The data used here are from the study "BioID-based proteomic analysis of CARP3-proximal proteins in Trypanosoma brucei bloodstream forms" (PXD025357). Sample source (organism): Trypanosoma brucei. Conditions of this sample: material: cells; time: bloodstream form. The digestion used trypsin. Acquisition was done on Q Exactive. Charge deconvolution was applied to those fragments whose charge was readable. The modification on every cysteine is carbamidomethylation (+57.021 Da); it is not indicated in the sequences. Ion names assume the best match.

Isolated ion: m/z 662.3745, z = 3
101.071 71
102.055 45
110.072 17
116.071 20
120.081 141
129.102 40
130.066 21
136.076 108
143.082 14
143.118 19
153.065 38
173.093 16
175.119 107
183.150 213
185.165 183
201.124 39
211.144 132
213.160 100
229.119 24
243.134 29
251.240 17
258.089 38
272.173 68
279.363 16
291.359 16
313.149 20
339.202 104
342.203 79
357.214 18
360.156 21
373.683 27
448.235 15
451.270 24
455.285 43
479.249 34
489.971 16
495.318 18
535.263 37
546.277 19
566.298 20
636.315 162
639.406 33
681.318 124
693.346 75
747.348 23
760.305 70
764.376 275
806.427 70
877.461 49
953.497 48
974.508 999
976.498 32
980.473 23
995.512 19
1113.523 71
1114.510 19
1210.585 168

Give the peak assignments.
101.07 → immonium Q
102.06 → immonium E
143.08 → internal-AA
173.09 → internal-AT
175.12 → y1
183.15 → internal-IP-CO
185.17 → a2
201.12 → internal-SI
211.14 → internal-IP
213.16 → b2
243.13 → internal-IE
339.20 → internal-PLQ
342.20 → b3
357.21 → internal-LAAT
373.68 → y6-H2O^2+
448.24 → y3
455.29 → b4
479.25 → y8-NH3^2+
535.26 → y4
636.32 → y5
639.41 → b6
747.35 → y6-NH3
764.38 → y6
877.46 → y7
974.51 → y8

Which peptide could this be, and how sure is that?
VIELLAATSIPLQTSCIR (99%)

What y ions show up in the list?
y1, y3, y4, y5, y6, y7 and y8.

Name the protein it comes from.
Importin subunit alpha (Tb06.5F5.40, Q583S0), residues 299 to 316.

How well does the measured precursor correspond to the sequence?
That is an error of -0.5 ppm, since the calculated m/z is 662.3748.

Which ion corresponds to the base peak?
m/z 974.508 is assigned as y8, that is, the last 8 residues (PLQTSCIR), charge 1+.